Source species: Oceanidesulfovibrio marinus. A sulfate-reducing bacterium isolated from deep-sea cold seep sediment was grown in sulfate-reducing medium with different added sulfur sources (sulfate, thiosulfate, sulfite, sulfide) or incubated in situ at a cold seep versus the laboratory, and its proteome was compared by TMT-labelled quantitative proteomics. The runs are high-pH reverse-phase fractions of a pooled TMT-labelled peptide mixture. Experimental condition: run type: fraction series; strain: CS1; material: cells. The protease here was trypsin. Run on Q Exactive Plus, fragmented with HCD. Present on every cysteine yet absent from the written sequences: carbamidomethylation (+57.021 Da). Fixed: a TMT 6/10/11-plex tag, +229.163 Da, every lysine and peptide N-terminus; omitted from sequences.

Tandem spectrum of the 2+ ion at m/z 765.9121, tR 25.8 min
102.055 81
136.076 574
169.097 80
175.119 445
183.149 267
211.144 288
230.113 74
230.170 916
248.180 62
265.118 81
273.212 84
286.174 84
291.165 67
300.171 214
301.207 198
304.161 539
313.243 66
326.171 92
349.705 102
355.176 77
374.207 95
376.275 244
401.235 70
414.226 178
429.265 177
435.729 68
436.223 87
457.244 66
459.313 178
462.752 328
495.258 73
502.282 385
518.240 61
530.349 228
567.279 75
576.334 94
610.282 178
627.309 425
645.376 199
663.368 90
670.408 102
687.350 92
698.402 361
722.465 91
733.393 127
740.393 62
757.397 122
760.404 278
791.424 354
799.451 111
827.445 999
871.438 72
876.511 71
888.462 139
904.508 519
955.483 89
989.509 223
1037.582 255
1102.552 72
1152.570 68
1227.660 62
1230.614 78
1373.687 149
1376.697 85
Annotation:
175.12  y1
304.16  y2
627.31  y5
740.39  y6
955.48  y8
1102.55  y9
1230.61  y10
301.21  b1
429.27  b2
576.33  b3
663.37  b4
791.42  b5
904.51  b6
1227.66  b9
610.28  y5-NH3
273.21  a1
876.51  a6
757.40  parent-NH3 2+
102.06  Imm-E
230.17  intact tag
Call: AQFSQIPPEER (confidence 99%)
Formula: C65[13C]4H108N17[15N]O21
Precursor mass error: +3.6 ppm
Share of listed intensity explained: 38%
Precursor neutral mass: 1529.810 Da
Order not fixed by the main ion series: P7-E9